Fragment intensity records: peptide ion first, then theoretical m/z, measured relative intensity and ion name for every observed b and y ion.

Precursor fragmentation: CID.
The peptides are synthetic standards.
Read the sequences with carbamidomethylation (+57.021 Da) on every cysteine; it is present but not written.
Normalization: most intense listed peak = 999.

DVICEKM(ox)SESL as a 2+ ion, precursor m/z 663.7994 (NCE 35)
215.1026, 70 "b2"
219.1339, 260 "y2"
328.1867, 160 "b3"
348.1765, 30 "y3"
373.1811, 20 "b6^2"
420.1944, 20 "y7^2"
435.2086, 30 "y4"
488.2173, 80 "b4"
490.2148, 70 "b8^2"
500.2097, 160 "y8^2"
554.7361, 390 "b9^2"
556.7518, 999 "y9^2"
582.2440, 60 "y5"
598.2521, 979 "b10^2"
606.2859, 170 "y10^2"
617.2599, 130 "b5"
710.3389, 200 "y6"
745.3549, 50 "b6"
839.3815, 160 "y7"
892.3903, 90 "b7"
979.4223, 100 "b8"
999.4122, 460 "y8"
1108.4650, 799 "b9"
1112.4962, 70 "y9"
1195.4969, 30 "b10"

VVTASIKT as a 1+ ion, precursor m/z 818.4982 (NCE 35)
248.1605, 55 "y2"
300.1918, 123 "b3"
361.2445, 110 "y3"
371.2289, 164 "b4"
448.2766, 110 "y4"
458.2609, 192 "b5"
519.3137, 150 "y5"
571.3450, 493 "b6"
620.3614, 246 "y6"
699.4399, 999 "b7"
719.4298, 41 "y7"

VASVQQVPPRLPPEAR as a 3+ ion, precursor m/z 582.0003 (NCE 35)
171.1128, 10 "b2"
246.1561, 50 "y2"
258.1448, 30 "b3"
357.2133, 20 "b4"
468.2747, 20 "y8^2"
472.2514, 10 "y4"
485.2718, 30 "b5"
516.8011, 999 "y9^2"
531.8063, 20 "b10^2"
566.3353, 140 "y10^2"
569.3042, 90 "y5"
613.3304, 30 "b6"
630.3646, 170 "y11^2"
636.8748, 10 "b12^2"
685.4012, 40 "b13^2"
694.3939, 460 "y12^2"
712.3988, 170 "b7"
743.9281, 110 "y13^2"
749.9225, 60 "b14^2"
787.4441, 729 "y14^2"
809.4516, 20 "b8"
822.9626, 120 "y15^2"

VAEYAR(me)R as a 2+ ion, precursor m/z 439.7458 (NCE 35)
171.1128, 210 "b2"
175.1190, 330 "y1"
290.1717, 999 "y4^2"
300.1554, 130 "b3"
345.2357, 200 "y2"
354.6930, 430 "y5^2"
390.2116, 380 "y6^2"
416.2728, 200 "y3"
463.2187, 60 "b4"
534.2559, 50 "b5"
579.3362, 110 "y4"
704.3726, 340 "b6"
708.3787, 160 "y5"
779.4158, 50 "y6"

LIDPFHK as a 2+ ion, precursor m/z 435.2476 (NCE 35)
147.1128, 20 "y1"
227.1754, 250 "b2"
264.6501, 20 "y4^2"
284.1717, 10 "y2"
322.1635, 60 "y5^2"
342.2024, 190 "b3"
362.1949, 10 "b6^2"
378.7056, 60 "y6^2"
528.2929, 410 "y4"
643.3198, 999 "y5"
723.3824, 50 "b6"
756.4039, 60 "y6"